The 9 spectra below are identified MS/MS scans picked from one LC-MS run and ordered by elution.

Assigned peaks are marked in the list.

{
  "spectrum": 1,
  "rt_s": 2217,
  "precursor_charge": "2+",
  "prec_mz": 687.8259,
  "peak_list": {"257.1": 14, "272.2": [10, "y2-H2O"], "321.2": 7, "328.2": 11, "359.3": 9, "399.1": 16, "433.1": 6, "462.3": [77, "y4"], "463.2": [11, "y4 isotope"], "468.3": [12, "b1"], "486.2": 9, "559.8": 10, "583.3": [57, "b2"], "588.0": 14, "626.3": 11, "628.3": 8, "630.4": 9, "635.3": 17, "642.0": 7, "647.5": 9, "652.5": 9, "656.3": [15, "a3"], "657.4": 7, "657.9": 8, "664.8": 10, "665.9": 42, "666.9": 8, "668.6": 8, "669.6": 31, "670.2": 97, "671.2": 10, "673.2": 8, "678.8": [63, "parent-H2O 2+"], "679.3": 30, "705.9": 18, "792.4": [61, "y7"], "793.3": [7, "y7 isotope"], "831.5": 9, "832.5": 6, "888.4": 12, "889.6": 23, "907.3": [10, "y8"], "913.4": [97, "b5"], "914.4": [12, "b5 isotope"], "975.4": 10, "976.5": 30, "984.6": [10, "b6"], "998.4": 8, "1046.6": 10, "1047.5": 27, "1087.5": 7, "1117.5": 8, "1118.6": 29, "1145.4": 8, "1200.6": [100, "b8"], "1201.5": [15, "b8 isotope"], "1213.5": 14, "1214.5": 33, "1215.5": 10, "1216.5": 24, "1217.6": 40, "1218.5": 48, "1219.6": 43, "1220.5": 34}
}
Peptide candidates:
#1 [TMTpro]-YDTNDATDR | firm, 99%
Formula: C50[13C]7H88N14[15N]2O23
Monoisotopic mass: 1373.6384 Da
Precursor error: -0.8 ppm
Source protein: Putative threonylcarbamoyl-AMP synthase (KY5_5480, A0A291QG09)
Position in protein: 5-13
Neutral mass: 1373.637 Da

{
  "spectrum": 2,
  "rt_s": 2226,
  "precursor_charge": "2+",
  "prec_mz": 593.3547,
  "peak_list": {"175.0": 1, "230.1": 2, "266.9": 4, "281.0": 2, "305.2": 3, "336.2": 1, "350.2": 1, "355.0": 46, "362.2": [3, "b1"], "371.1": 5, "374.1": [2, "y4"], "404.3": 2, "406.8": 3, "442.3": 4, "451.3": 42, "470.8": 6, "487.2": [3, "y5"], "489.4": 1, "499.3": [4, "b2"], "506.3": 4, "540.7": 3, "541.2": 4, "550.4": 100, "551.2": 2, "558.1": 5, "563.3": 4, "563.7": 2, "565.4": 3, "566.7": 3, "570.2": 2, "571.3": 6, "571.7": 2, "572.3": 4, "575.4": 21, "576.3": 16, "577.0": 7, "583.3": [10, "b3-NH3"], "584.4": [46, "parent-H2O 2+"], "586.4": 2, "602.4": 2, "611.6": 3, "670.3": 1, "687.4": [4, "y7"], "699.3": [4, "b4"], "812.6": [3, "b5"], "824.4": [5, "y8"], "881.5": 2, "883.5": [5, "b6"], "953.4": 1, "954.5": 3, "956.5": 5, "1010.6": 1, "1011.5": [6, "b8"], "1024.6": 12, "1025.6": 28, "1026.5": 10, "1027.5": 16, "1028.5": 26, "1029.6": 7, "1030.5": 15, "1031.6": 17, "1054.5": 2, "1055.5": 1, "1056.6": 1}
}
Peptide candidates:
#1 [TMTpro]-GHTVLAGAR | firm, 99%
Formula: C45[13C]7H89N15[15N]2O14
Monoisotopic mass: 1184.6950 Da
Precursor error: -0.2 ppm
Source protein: Short-chain dehydrogenase/reductase SDR (KY5_0701, A0A291Q1X7)
Position in protein: 27-35
Neutral mass: 1184.695 Da

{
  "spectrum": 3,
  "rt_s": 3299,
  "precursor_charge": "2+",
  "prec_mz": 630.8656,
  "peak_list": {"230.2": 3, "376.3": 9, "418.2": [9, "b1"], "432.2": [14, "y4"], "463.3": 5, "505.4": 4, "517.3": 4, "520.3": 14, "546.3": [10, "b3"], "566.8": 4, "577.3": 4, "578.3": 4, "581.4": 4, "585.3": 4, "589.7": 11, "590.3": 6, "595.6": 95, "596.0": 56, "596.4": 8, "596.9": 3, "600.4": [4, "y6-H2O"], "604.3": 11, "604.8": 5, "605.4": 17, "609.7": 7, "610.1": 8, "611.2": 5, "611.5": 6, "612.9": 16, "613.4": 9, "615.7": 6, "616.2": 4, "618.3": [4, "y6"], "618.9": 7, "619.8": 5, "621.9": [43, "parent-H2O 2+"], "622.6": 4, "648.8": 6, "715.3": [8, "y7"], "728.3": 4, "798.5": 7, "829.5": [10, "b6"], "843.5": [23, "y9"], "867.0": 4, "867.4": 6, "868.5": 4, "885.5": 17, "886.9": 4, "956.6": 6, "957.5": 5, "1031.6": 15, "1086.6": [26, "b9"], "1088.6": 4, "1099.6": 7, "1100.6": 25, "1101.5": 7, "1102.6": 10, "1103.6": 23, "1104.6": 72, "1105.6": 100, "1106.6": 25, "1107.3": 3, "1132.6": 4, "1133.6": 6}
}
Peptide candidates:
#1 [TMTpro]-LGAPGESGIR | good, 90%
Formula: C48[13C]7H94N14[15N]2O17
Monoisotopic mass: 1259.7158 Da
Precursor error: +0.6 ppm
Source protein: Ig-like domain repeat protein (KY5_3740, A0A291QB17)
Position in protein: 622-631
Neutral mass: 1259.717 Da

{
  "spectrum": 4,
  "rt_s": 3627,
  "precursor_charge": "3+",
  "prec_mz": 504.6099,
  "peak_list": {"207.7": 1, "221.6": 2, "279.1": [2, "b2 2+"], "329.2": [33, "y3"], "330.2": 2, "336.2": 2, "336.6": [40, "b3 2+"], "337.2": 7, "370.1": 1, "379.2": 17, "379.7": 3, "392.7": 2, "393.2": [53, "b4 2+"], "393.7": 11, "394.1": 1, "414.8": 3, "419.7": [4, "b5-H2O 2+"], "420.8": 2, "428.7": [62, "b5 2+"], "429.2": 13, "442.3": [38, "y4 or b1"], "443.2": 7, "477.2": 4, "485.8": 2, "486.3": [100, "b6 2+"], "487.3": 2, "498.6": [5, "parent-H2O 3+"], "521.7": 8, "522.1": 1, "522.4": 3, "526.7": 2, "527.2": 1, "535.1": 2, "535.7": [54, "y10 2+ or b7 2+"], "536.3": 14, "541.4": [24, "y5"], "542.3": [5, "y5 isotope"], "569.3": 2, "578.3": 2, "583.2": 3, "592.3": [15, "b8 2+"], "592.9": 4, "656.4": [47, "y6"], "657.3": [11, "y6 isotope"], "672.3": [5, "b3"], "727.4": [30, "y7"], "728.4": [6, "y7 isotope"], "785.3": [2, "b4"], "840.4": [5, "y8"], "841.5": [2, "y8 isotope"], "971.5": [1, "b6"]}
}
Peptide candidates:
#1 [TMTpro]-HDDLADVIPGR | firm, 99%
Formula: C59[13C]7H107N17[15N]2O21
Monoisotopic mass: 1510.8064 Da
Precursor error: +0.9 ppm
Source protein: Transcriptional regulator, AsnC family (KY5_2125, A0A291Q6M7)
Position in protein: 49-59
Neutral mass: 1510.808 Da

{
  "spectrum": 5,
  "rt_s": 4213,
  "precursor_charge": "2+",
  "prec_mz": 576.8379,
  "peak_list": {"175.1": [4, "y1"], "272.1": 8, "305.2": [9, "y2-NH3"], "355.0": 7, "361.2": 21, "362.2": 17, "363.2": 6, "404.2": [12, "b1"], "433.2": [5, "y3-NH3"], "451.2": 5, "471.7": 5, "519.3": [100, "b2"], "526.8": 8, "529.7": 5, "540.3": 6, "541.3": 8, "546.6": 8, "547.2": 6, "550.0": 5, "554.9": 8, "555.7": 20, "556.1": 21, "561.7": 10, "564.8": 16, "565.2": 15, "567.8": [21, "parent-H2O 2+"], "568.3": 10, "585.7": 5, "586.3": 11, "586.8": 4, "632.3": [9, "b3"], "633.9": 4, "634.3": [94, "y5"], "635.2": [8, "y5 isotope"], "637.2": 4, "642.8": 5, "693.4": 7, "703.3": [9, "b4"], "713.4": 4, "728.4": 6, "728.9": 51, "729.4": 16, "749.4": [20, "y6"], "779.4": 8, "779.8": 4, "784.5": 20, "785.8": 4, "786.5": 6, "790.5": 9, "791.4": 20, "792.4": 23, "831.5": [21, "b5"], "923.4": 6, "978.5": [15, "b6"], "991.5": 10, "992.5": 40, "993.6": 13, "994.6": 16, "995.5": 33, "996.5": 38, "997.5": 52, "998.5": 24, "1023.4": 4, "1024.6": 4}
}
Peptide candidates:
#1 [TMTpro]-VDLAQFR | firm, 99%
Formula: C46[13C]7H86N12[15N]2O14
Monoisotopic mass: 1151.6623 Da
Precursor error: -1.0 ppm
Source protein: ATP synthase subunit alpha (atpA, A0ABY3WLA3)
Position in protein: 396-402
Neutral mass: 1151.661 Da

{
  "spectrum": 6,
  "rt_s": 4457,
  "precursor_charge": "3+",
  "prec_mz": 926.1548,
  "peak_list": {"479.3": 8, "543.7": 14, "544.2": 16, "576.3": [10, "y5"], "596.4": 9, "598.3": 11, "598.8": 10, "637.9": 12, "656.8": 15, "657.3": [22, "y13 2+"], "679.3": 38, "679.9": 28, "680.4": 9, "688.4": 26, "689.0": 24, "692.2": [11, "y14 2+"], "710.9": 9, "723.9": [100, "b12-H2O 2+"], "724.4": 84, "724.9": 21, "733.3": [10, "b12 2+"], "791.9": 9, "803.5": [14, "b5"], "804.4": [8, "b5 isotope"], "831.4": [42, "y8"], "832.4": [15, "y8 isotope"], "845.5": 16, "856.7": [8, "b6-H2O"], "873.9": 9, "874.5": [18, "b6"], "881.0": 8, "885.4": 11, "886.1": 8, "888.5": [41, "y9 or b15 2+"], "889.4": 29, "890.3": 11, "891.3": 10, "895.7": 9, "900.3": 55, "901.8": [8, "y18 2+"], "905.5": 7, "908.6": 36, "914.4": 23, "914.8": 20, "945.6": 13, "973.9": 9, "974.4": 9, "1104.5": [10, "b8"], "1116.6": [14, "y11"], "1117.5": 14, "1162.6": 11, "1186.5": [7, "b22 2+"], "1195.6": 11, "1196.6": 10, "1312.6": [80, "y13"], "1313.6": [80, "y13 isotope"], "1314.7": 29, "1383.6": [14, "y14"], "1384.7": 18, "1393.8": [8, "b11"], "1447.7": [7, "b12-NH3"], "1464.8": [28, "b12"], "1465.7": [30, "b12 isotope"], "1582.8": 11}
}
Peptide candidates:
#1 [TMTpro]-AVQTVATESTTAPVDLGPASGLAC[Carbamidomethyl]R | good, 90%
Formula: C111[13C]7H199N31[15N]2O41S
Monoisotopic mass: 2775.4397 Da
Precursor error: +1.0 ppm
Source protein: Threonine synthase (KY5_3672c, A0A291QA70)
Position in protein: 2-26
Neutral mass: 2775.443 Da

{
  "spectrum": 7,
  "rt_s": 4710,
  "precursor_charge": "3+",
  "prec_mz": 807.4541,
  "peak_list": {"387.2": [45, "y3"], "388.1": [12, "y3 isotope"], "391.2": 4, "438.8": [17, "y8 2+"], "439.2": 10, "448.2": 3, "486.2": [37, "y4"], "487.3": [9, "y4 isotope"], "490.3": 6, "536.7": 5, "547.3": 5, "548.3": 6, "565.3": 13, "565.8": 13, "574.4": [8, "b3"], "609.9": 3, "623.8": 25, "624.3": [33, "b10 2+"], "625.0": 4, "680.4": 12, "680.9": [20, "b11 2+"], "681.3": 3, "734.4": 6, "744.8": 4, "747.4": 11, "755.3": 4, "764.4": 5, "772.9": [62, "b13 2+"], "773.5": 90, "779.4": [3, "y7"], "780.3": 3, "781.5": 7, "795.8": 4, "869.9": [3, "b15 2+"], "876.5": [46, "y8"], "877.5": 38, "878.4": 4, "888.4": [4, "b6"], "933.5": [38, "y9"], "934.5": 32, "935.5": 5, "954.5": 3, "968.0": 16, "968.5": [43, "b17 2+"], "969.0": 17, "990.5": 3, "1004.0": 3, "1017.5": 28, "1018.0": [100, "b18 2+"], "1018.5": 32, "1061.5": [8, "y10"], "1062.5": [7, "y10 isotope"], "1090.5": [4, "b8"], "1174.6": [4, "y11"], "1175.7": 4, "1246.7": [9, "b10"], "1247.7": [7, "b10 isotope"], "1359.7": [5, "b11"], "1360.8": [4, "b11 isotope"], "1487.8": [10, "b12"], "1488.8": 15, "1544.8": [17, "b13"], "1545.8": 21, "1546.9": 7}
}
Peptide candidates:
#1 [TMTpro]-GLVENATTGVLQGPPPVVPDR | firm, 99%
Formula: C101[13C]7H179N27[15N]2O33
Monoisotopic mass: 2419.3396 Da
Precursor error: +0.4 ppm
Source protein: Alkaline serine exoprotease A (KY5_0516c, A0A291Q224)
Position in protein: 386-406
Neutral mass: 2419.340 Da

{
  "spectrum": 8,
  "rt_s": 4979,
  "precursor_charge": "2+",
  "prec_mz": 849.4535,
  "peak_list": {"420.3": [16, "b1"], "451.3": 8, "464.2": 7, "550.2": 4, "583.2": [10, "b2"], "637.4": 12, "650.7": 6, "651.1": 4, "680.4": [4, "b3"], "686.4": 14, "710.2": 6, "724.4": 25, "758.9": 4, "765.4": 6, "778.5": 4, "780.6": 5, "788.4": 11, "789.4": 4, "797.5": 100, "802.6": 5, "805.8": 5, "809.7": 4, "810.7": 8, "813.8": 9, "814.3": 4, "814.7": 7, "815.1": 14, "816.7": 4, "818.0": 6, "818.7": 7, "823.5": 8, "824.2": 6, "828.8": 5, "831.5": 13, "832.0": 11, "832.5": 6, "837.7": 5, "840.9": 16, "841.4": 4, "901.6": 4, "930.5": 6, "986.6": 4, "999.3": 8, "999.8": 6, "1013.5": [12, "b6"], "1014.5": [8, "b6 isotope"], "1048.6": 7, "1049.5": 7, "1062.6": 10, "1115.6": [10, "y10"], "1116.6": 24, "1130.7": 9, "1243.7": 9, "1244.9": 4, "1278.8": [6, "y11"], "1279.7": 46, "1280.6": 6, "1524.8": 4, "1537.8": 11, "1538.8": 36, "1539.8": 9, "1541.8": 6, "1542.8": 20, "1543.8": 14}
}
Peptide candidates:
#1 [TMTpro]-DYPYGLPAGWVR | good, 90%
Formula: C75[13C]7H117N17[15N]2O20
Monoisotopic mass: 1696.8898 Da
Precursor error: +1.6 ppm
Source protein: Aspartyl/asparaginyl beta-hydroxylase-related dioxygenase (KY5_0479c, A0A291Q1V8)
Position in protein: 119-130
Neutral mass: 1696.892 Da

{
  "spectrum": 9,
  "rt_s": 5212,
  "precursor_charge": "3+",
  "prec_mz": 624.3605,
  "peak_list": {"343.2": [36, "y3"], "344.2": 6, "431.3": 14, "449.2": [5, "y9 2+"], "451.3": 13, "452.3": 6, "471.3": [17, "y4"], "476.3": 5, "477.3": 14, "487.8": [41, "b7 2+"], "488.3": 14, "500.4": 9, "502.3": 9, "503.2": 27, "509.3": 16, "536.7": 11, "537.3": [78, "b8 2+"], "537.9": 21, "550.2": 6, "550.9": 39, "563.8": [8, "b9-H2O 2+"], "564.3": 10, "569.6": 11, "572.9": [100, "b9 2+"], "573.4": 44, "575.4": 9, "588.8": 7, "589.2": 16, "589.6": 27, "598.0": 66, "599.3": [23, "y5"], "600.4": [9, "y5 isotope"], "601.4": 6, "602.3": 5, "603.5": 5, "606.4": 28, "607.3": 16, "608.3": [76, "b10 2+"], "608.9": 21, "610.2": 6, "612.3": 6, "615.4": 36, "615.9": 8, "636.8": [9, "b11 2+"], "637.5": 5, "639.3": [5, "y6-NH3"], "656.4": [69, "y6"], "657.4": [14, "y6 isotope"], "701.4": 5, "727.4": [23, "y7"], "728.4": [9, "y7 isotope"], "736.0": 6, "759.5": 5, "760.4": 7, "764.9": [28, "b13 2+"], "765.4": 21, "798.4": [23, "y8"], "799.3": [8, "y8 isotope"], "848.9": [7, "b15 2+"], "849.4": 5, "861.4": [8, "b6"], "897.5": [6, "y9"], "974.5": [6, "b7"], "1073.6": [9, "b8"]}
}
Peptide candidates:
#1 [TMTpro]-SDLIGALVAAGQQPAR | firm, 99%
Formula: C75[13C]7H140N22[15N]2O25
Monoisotopic mass: 1870.0597 Da
Precursor error: -0.0 ppm
Source protein: Cytochrome P450 (KY5_3474, A0A291QA39)
Position in protein: 228-243
Neutral mass: 1870.060 Da

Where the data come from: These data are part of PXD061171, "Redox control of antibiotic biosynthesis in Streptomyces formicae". Sample origin: Streptomyces formicae. Sample details: material: whole-cell biomass; medium: SFM agar; time: 5 days growth. Protein digestion was performed with trypsin. Spectra from Orbitrap Eclipse, fragmentation method CID. Expect fragment mass errors of up to 0.5 m/z.